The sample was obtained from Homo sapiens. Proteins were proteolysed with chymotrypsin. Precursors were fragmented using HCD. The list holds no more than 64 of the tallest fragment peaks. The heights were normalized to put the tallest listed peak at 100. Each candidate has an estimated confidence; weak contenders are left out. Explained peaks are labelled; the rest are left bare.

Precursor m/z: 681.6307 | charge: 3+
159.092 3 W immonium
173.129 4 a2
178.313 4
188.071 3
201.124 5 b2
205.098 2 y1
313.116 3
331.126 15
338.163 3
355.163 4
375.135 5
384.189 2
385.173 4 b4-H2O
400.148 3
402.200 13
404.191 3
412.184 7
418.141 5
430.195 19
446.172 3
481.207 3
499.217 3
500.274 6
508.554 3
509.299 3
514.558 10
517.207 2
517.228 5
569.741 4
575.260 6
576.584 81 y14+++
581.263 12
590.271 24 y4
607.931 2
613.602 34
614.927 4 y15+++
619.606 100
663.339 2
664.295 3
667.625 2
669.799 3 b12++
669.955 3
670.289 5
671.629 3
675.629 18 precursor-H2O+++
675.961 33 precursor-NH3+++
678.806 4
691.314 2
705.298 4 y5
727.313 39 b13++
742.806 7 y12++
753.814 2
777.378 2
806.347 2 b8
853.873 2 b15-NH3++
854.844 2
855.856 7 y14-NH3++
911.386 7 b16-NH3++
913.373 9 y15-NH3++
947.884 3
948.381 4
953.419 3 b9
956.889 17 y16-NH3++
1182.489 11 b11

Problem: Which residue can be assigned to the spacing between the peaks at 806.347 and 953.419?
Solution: Delta = 147.072; match: phenylalanine (F) (residue mass 147.068).

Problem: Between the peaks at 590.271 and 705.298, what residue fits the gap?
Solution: Subtraction gives 115.027, which matches the residue mass of aspartate (D) (115.027).

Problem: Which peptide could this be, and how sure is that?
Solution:
* LSDSRCSGFNDRDNRDW [0.99]